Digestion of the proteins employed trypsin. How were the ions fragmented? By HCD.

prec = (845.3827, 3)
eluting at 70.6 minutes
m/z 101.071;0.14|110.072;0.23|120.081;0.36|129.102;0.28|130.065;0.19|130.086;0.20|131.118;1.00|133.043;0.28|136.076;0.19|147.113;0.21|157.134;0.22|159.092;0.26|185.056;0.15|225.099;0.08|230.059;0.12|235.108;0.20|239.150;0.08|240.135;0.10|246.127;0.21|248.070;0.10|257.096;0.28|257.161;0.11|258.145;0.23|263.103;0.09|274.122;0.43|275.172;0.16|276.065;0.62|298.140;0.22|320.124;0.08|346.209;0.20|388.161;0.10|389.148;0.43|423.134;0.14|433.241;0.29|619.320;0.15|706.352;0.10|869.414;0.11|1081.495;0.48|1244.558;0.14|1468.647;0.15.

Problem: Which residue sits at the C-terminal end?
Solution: K (lysine).

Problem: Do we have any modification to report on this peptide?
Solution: Yes; carbamidomethylation on C2.

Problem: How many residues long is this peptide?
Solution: Residues: 22.

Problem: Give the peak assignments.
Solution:
y1 +K	147.113
y2 +Q	275.172
y3 +A	346.209
y4 +S	433.241
y5 +W	619.320
y6 +S	706.352
y7 +Y	869.414
y9 +PD	1081.495
y10 +Y	1244.558
y12 +SH	1468.647
b2 +LC[Carbamidomethyl]	274.122
b3 +D	389.148
y1-H2O	129.102
y1-NH3	130.086
y2-H2O	257.161
y2-NH3	258.145
a2	246.127
int. SH	225.099
int. DF-CO	235.108
int. C[Carbamidomethyl]D-CO	248.070
int. DF	263.103
int. C[Carbamidomethyl]D	276.065
int. DFG	320.124
int. SHY	388.161
int. C[Carbamidomethyl]DF	423.134
imm(Q)	101.071
imm(H)	110.072
imm(F)	120.081
imm(C(cam))	133.043
imm(Y)	136.076
imm(W)	159.092

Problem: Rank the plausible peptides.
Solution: LC[Carbamidomethyl]DFGSATTISHYPDYSWSAQK
Match confidence: 99%

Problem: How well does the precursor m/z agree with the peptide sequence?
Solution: Against the calculated m/z of 845.3813, the error is +1.7 ppm.

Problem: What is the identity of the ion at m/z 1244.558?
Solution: The peak at m/z 1244.558 is the ion y10, which here means the last 10 residues (YPDYSWSAQK), charge 1+.